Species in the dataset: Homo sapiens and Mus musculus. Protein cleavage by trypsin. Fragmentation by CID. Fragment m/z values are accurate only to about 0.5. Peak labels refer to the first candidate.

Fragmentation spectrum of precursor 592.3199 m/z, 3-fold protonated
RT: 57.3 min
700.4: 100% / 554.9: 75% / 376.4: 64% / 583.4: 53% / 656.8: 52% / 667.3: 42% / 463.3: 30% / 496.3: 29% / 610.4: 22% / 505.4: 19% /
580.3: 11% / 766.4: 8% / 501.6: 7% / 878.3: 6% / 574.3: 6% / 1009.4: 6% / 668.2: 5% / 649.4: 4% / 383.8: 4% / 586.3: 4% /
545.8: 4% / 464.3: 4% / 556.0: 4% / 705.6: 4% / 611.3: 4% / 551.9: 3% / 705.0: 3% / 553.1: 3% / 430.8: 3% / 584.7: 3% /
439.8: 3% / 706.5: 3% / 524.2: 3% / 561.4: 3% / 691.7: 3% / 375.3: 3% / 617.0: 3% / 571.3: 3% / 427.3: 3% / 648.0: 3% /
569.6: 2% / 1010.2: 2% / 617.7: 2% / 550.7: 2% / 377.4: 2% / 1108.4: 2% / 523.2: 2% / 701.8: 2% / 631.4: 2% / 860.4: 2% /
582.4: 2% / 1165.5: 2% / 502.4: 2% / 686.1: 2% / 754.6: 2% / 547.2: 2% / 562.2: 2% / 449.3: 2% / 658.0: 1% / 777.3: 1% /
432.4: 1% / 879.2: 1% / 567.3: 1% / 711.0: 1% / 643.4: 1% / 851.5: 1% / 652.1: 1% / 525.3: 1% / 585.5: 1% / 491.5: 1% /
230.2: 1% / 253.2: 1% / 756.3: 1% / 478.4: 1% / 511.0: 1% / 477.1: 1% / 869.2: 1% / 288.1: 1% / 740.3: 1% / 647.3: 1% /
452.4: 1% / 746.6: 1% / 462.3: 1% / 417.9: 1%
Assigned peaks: y1 +K(tmt) 376.4 | y2 +S 463.3 | y3 +F 610.4 | y4 +G 667.3 | y5 +V 766.4 | y5^2+ 383.8 | b6 878.3 | b6^2+ 439.8 | b7 +M 1009.4 | b7^2+ 505.4 | b8 +V 1108.4 | b8^2+ 554.9 | b9^2+ +G 583.4 | b10^2+ +F 656.8 | b11^2+ +S 700.4 | y4-H2O 649.4 | b6-H2O^2+ 430.8 | b7-H2O^2+ 496.3 | b8-H2O^2+ 545.8 | b9-H2O^2+ 574.3 | y1 iso1 377.4 | y2 iso1 464.3 | y3 iso1 611.3 | y4 iso1 668.2 | b6 iso1 879.2
Leading candidate: (tmt)-DPYTATMVGFSK(tmt), 99%
Modifications: a TMT 6/10/11-plex tag on the N-terminus and a TMT 6/10/11-plex tag on K12; Calculated mass: 1773.9377 Da; Error: +0.1 ppm; Intensity explained: 81%; Cleavages seen: 6 of 11; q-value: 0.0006; Protein's organism: Mus musculus; Measured neutral mass: 1773.938 Da; Order not fixed by the main ion series: D1-T6